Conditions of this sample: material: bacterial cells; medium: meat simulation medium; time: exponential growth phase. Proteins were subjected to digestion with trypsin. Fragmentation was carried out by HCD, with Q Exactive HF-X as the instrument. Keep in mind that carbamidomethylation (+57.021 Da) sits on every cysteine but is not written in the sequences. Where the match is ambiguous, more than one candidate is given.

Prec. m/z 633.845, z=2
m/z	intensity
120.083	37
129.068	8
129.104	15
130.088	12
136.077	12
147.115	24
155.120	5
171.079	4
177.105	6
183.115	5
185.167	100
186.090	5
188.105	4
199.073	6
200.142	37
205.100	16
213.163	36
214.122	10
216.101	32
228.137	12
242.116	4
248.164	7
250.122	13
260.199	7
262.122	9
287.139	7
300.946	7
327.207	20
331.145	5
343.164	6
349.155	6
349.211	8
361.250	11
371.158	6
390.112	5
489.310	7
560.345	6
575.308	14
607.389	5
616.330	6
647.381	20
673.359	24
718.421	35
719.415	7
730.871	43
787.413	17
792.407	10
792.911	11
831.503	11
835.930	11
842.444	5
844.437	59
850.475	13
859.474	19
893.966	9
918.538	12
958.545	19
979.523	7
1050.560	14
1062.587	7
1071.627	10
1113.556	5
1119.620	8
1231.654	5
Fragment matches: y1 +K 147.115; y2 +L 260.199; y4 +TQ 489.310; y5 +A 560.345; y6 +S 647.381; y7 +A 718.421; y8 +L 831.503; y9 +S 918.538; y11 +GS 1062.587; y12 +G 1119.620; b2 +FG 205.100; b3 +G 262.122; b4 +S 349.155; y1-H2O 129.104; y1-NH3 130.088; b4-H2O 331.145; a2 177.105; imm(F) 120.083
Rank 1: FGGSSLASATQLK (confident, 99%)
Modified residues: none
Formula: C55H91N15O19
Calculated monoisotopic mass: 1265.6616 Da
Backbone bonds with an ion: 11 of 12
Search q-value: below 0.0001
Neutral mass: 1265.675 Da
Likely interfering peptide: LVNIDNCLVQRPETTK [z=3] - b2 213.163; y2 248.164; b3 327.207; y3 349.211; y5 575.308; y7 859.474; y8 958.545; y9 1071.627